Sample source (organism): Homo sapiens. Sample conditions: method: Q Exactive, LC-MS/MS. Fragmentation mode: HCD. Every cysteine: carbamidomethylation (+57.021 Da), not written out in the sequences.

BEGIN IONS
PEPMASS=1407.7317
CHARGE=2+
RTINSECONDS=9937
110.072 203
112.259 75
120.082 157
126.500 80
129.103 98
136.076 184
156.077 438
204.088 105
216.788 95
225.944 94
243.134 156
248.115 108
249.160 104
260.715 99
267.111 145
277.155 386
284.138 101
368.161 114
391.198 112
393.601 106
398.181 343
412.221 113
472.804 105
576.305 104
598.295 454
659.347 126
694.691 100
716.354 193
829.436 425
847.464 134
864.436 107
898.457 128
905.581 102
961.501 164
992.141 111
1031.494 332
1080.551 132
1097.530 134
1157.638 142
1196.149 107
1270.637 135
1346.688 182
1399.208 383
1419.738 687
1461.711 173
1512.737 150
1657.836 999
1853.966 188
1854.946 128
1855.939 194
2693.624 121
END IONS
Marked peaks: y1 +H 156.077, y2 +Q 284.138, y3 +N 398.181, y5 +SL 598.295, y11 1346.688, y12 +D 1461.711, y14 +PV 1657.836, y16 +PV 1853.966, b2 +LY 277.155, b5 +LEG 576.305, b8 +TGI 847.464, b9 +N 961.501, b11 +PV 1157.638, y2-NH3 267.111, b6-H2O 659.347, b7-H2O 716.354, b8-H2O 829.436, a2 249.160, prec-NH3++ 1399.208, int LE 243.134, imm H 110.072, imm Y 136.076
Sequence: LYLEGTGINPVPVDLHEQQLSLNQH
Assignment confidence: fairly confident
Alternatives: none close
Chemical formula: C125H196N34O40; Calculated monoisotopic mass: 2813.4348 Da; Precursor mass error: +5.0 ppm; Bonds covered: 11 of 24; Organism: Homo sapiens